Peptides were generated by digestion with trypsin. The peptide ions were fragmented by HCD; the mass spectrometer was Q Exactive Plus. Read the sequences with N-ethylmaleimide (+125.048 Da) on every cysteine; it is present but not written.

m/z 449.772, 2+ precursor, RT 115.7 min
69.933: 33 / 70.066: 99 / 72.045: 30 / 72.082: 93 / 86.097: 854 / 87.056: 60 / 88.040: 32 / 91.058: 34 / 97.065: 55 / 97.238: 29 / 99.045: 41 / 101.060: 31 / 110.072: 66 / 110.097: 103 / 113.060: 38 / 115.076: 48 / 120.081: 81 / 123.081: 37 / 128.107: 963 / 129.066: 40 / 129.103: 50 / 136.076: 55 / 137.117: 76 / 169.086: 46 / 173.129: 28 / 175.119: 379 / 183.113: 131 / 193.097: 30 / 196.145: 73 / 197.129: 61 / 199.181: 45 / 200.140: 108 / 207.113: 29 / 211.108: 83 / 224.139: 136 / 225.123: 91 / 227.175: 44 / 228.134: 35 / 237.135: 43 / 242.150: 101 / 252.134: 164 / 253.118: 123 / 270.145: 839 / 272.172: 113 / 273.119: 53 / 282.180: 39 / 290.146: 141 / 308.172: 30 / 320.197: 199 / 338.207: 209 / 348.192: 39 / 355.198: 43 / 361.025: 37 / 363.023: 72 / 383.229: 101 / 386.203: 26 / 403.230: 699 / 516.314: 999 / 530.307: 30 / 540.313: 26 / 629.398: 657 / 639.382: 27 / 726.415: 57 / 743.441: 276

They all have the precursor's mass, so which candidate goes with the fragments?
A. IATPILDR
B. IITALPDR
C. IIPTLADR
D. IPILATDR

IATPILDR, listed as A. Matched b and y ions: 5 for A, 3 for B, 3 for C and 2 for D.

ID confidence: 90%
Annotation:
imm P	70.066
imm L/I	86.097
imm D	88.040
y1	175.119
ATP-H2O internal	252.134
ATP internal	270.145
y2-NH3	273.119
y2	290.146
b4	383.229
y3-NH3	386.203
y3	403.230
y4	516.314